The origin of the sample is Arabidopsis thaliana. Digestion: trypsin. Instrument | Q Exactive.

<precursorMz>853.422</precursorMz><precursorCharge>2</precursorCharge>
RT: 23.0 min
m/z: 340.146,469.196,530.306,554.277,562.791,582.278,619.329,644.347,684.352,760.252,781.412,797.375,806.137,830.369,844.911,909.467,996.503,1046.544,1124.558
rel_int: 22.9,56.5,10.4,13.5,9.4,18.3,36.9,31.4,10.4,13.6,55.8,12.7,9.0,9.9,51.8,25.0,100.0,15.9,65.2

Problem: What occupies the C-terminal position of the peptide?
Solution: That is arginine (R).

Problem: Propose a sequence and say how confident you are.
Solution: [-17.0265]-QVEELQSQHNQNLR
Confidence: very strong, 99%
Other candidates: n/a

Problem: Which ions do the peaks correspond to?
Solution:
530.31  y4
644.35  y5
781.41  y6
909.47  y7
996.50  y8
1124.56  y9
562.79  y9^2
619.33  y10^2
340.15  b3
469.20  b4
582.28  b5
797.38  b7
554.28  y9-NH3^2
844.91  precursor-NH3^2

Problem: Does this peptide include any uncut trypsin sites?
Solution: No.

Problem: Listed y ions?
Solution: y4, y5, y6, y7, y8, y9 and y10.

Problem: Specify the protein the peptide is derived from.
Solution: T10O22.24 (Q9LM23), residues 1012 to 1025; it is shared, with other genes numbering 5.

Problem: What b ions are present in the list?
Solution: b3, b4, b5 and b7.